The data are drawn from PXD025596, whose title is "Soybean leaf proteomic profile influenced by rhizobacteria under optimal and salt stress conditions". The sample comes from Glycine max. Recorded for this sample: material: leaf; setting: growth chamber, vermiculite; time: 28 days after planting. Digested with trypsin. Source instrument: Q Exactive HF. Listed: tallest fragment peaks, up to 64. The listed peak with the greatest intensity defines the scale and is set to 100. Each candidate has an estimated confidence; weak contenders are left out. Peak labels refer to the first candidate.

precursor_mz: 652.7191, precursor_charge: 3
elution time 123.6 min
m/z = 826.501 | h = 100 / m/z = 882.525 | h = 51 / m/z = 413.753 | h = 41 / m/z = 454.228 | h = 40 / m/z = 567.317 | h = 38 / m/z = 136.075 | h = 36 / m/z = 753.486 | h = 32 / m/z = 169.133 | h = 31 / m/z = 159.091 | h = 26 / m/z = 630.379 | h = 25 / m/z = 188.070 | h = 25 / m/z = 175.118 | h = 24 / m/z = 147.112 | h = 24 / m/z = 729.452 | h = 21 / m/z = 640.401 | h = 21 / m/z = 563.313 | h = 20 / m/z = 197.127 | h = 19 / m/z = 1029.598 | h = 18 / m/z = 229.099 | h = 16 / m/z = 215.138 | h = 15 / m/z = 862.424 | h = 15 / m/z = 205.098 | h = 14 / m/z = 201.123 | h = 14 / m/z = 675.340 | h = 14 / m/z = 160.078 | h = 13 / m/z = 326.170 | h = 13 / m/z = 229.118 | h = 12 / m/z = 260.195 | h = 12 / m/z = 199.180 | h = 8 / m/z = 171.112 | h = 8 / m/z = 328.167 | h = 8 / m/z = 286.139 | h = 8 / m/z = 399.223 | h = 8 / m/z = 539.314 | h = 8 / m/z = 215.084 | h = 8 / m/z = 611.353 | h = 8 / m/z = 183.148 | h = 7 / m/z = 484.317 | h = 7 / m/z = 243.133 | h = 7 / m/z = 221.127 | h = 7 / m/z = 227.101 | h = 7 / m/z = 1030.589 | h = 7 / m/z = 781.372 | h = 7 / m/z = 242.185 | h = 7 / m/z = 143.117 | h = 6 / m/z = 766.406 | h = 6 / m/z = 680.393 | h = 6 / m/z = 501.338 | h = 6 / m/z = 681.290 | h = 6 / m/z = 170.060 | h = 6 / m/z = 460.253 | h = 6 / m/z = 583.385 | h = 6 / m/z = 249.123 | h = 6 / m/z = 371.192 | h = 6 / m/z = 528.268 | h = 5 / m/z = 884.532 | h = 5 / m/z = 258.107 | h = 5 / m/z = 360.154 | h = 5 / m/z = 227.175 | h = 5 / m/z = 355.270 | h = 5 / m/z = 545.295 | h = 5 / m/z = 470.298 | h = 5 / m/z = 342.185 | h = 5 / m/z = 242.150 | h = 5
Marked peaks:
- y_1, 147.112
- y_2, 260.195
- y_4, 501.338
- y_5, 630.379
- y_6, 729.452
- y_7, 826.501
- y_7^2+, 413.753
- b_2, 242.185
- b_3, 355.270
- b_4, 470.298
- b_5, 583.385
- b_6, 640.401
- b_7, 753.486
- b_8, 882.525
- b_9, 1029.598
- y_4-17, 484.317
- b_3-18^2+, 169.133
- int(LG-28), 143.117
- int(LG), 171.112
- int(PV), 197.127
- int(LI-28), 199.180
- int(ID-28), 201.123
- int(LE-28), 215.138
- int(FT-28), 221.127
- int(LI), 227.175
- int(ID), 229.118
- int(QI), 242.150
- int(LE), 243.133
- int(FT), 249.123
- int(EQ), 258.107
- int(DLG), 286.139
- int(PVE), 326.170
- int(EQI), 371.192
- int(IDLG), 399.223
- int(PVEQ), 454.228
- int(PVEQII), 680.393
Candidates, best first:
* KLIDLGLEFTPVEQIIK: near certain, 99%
Modifications: none; Theoretical neutral mass: 1955.1343 Da; Precursor error: +0.6 ppm; Share of listed intensity explained: 64%; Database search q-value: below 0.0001; Residues the ladder does not order: K1-L2, Q14-I15